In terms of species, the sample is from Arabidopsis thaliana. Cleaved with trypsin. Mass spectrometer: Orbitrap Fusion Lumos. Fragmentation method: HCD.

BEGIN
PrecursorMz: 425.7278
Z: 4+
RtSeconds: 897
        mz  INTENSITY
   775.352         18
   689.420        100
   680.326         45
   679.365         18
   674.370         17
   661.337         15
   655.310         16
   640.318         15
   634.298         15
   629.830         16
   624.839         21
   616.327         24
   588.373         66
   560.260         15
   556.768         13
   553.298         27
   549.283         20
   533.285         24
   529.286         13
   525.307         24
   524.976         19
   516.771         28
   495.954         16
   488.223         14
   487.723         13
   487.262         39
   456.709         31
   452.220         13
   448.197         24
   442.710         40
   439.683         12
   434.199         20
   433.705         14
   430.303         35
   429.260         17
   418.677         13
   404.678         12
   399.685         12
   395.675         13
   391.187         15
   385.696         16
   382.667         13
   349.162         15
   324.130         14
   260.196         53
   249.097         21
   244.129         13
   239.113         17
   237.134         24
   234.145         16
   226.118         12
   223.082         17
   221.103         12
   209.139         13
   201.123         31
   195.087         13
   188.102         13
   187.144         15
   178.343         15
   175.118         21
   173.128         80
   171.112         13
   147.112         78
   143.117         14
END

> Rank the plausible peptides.
NTHVHADHVTGTGLLK
Match confidence: 99%

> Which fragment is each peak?
m/z 147.112: y1
m/z 260.196: y2
m/z 187.144: y3++
m/z 430.303: y4
m/z 588.373: y6
m/z 689.420: y7
m/z 624.839: y12++
m/z 674.370: y13++
m/z 529.286: y15+++
m/z 452.220: b4
m/z 775.352: b7
m/z 456.709: b8++
m/z 556.768: b10++
m/z 616.327: y12-NH3++
m/z 448.197: b8-NH3++
m/z 655.310: b13-H2O++
m/z 188.102: a2
m/z 324.130: int(HAD)

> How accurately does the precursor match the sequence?
m/z (calc) = 425.7273; error = +1.1 ppm.

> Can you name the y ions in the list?
y1, y2, y3, y4, y6, y7, y12, y13 and y15.